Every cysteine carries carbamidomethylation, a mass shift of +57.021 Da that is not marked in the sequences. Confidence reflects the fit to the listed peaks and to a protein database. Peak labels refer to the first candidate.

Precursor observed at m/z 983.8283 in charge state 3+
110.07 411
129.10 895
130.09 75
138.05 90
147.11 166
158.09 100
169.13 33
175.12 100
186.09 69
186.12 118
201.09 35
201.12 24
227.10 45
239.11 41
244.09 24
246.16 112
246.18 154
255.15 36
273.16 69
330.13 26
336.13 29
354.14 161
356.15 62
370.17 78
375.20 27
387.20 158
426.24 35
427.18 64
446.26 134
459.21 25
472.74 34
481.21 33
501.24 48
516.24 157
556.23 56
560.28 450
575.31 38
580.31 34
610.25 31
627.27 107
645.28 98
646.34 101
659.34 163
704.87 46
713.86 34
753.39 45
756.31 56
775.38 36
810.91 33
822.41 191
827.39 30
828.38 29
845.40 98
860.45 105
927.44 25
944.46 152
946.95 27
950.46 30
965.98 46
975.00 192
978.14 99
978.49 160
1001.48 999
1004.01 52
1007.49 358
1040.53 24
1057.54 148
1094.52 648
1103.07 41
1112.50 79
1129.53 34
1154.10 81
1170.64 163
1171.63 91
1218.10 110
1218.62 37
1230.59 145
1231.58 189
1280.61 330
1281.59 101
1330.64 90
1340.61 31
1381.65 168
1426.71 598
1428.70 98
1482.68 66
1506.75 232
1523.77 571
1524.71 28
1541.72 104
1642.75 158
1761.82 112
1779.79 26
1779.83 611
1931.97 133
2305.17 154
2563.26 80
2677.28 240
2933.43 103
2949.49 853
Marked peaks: 110.07 -> imm. H, 129.10 -> y1-H2O, 130.09 -> y1-NH3, 147.11 -> y1, 186.12 -> int(GK), 201.09 -> int(EA), 201.12 -> int(TV), 227.10 -> int(PE), 239.11 -> int(HT), 244.09 -> int(NE), 246.18 -> y2, 255.15 -> b3-H2O, 273.16 -> b3, 330.13 -> int(EEA), 336.13 -> int(HTD-H2O), 354.14 -> int(HTD), 356.15 -> int(PEE), 370.17 -> b4-NH3, 387.20 -> b4, 426.24 -> int(PVTQ), 427.18 -> int(PEEA), 446.26 -> y4, 459.21 -> int(EETV), 472.74 -> b9²⁺, 501.24 -> y9²⁺, 516.24 -> b5, 556.23 -> int(PEEAE), 575.31 -> y5, 627.27 -> b6-H2O, 645.28 -> b6, 646.34 -> y6, 704.87 -> b13²⁺, 713.86 -> y13²⁺, 753.39 -> b14-H2O²⁺, 775.38 -> y7, 810.91 -> b15²⁺, 827.39 -> b8-H2O, 828.38 -> b8-NH3, 845.40 -> b8, 860.45 -> b16²⁺, 927.44 -> b9-NH3, 944.46 -> b9, 946.95 -> y17²⁺, 965.98 -> b18-H2O²⁺, 975.00 -> b18²⁺, 978.14 -> p-NH3³⁺, 1001.48 -> y9, 1040.53 -> b10-NH3, 1057.54 -> b10, 1112.50 -> y10-NH3, 1129.53 -> y10, 1170.64 -> b11, 1230.59 -> y11, 1330.64 -> y24-NH3²⁺, 1426.71 -> y13, 1506.75 -> b14-NH3, 1523.77 -> b14, 1524.71 -> y14-NH3, 1541.72 -> y14, 1642.75 -> y15, 1761.82 -> y16-H2O, 1779.83 -> y16, 1931.97 -> b18-NH3, 2305.17 -> y21, 2563.26 -> y23, 2677.28 -> y24
Ranked matches:
  SGKNEETVVLIHTDPVTQPEEAEAEVK (99%)
PTMs: none
Bonds covered: 21 of 26
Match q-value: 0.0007
Source protein: C2 domain-containing protein (Tb11.02.1980, Q385X5)
Residues: 118-144
Observed mass: 2948.463 Da

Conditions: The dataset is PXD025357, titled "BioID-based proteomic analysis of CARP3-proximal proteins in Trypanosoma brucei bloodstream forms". The sample derives from Trypanosoma brucei. Sample details: material: cells; time: bloodstream form. Digest: trypsin. MS instrument: Q Exactive. Fragments with a clear isotope pattern were recalculated as singly charged ions.